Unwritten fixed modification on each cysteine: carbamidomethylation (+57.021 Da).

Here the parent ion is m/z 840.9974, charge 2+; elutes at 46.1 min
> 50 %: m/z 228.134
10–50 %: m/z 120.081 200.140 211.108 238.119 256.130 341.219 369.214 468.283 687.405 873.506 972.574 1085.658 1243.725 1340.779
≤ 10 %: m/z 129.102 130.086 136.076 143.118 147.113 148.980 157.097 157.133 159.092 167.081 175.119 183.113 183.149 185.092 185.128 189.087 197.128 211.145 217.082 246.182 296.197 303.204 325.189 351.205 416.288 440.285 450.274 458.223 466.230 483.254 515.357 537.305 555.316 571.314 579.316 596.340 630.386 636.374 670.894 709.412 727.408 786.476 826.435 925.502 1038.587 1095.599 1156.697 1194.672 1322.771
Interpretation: LNIPSALVSVGDVIGVK
Probability: 99%
Precursor error: -1.1 ppm
Explained intensity: 83%
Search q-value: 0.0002
Ion assignments: 147.113 y1+ +K; 246.182 y2+ +V; 303.204 y3+ +G; 416.288 y4+ +I; 515.357 y5+ +V; 630.386 y6+ +D; 687.405 y7+ +G; 786.476 y8+ +V; 873.506 y9+ +S; 972.574 y10+ +V; 1085.658 y11+ +L; 1156.697 y12+ +A; 1243.725 y13+ +S; 1340.779 y14+ +P; 670.894 y14++; 228.134 b2+ +LN; 341.219 b3+ +I; 596.340 b6+ +PSA; 129.102 y1-H2O+; 130.086 y1-NH3+; 1322.771 y14-H2O+; 211.108 b2-NH3+; 579.316 b6-NH3+; 200.140 a2+; 157.097 VG internal; 157.133 AL-CO internal; 167.081 PS-H2O internal; 183.149 IP-CO internal; 185.092 PS internal; 185.128 AL internal; 211.145 IP internal; 238.119 PSA-H2O internal; 256.130 PSA internal; 325.189 NIP internal; 369.214 IPSA internal; 468.283 PSALV internal; 555.316 PSALVS internal

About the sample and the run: Digestion of the proteins employed trypsin. Data were collected with HCD fragmentation on Q Exactive HF.